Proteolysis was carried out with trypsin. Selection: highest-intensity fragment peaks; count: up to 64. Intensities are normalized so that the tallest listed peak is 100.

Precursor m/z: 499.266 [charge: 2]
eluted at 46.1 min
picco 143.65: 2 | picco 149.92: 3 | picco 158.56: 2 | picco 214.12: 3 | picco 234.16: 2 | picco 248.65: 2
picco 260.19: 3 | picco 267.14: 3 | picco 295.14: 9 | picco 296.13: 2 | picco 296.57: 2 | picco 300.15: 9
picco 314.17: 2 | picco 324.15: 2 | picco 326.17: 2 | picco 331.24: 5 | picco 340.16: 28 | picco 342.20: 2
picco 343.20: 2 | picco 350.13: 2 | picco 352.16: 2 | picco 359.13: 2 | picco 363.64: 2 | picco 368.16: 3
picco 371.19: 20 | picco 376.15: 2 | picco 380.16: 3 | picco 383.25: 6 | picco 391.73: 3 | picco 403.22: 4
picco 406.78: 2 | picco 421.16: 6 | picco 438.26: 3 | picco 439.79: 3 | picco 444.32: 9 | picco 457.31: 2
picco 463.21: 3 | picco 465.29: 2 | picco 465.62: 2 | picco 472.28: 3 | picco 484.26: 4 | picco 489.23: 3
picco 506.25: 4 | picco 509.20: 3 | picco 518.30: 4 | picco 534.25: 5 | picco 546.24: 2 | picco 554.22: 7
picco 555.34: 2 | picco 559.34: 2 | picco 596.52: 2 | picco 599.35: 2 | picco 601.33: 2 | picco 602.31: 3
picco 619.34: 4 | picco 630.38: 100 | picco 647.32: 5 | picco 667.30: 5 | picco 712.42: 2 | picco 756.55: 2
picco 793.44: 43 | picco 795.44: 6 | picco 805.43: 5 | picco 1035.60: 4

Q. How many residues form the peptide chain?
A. 8 residues in total.

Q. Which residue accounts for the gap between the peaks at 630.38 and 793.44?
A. Difference 163.06, in line with tyrosine (Y) (residue mass 163.06).

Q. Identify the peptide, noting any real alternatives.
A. [Carbamidomethyl]-FYGELALK
Confidence: 90%
Could also be: none

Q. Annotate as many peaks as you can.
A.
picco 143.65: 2 [?] | picco 149.92: 3 [?] | picco 158.56: 2 [?] | picco 214.12: 3 [?] | picco 234.16: 2 [?] | picco 248.65: 2 [?]
picco 260.19: 3 [y2] | picco 267.14: 3 [?] | picco 295.14: 9 [?] | picco 296.13: 2 [?] | picco 296.57: 2 [?] | picco 300.15: 9 [int GEL]
picco 314.17: 2 [?] | picco 324.15: 2 [?] | picco 326.17: 2 [?] | picco 331.24: 5 [y3] | picco 340.16: 28 [a2] | picco 342.20: 2 [?]
picco 343.20: 2 [?] | picco 350.13: 2 [int YGE] | picco 352.16: 2 [?] | picco 359.13: 2 [?] | picco 363.64: 2 [?] | picco 368.16: 3 [b2]
picco 371.19: 20 [int GELA] | picco 376.15: 2 [?] | picco 380.16: 3 [?] | picco 383.25: 6 [?] | picco 391.73: 3 [?] | picco 403.22: 4 [?]
picco 406.78: 2 [?] | picco 421.16: 6 [?] | picco 438.26: 3 [?] | picco 439.79: 3 [?] | picco 444.32: 9 [y4] | picco 457.31: 2 [?]
picco 463.21: 3 [int YGEL] | picco 465.29: 2 [?] | picco 465.62: 2 [?] | picco 472.28: 3 [?] | picco 484.26: 4 [?] | picco 489.23: 3 [?]
picco 506.25: 4 [?] | picco 509.20: 3 [?] | picco 518.30: 4 [?] | picco 534.25: 5 [?] | picco 546.24: 2 [?] | picco 554.22: 7 [b4]
picco 555.34: 2 [y5-H2O] | picco 559.34: 2 [?] | picco 596.52: 2 [?] | picco 599.35: 2 [?] | picco 601.33: 2 [?] | picco 602.31: 3 [?]
picco 619.34: 4 [?] | picco 630.38: 100 [y6] | picco 647.32: 5 [?] | picco 667.30: 5 [b5] | picco 712.42: 2 [?] | picco 756.55: 2 [?]
picco 793.44: 43 [y7] | picco 795.44: 6 [?] | picco 805.43: 5 [?] | picco 1035.60: 4 [?]

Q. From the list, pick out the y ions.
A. y2, y3, y4, y6 and y7.

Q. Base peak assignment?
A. m/z 630.38 represents y6, namely the last 6 residues (GELALK), charge 1+.

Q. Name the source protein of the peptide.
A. DNA-dependent protein kinase catalytic subunit (PRKDC, P78527), residues 156 to 163.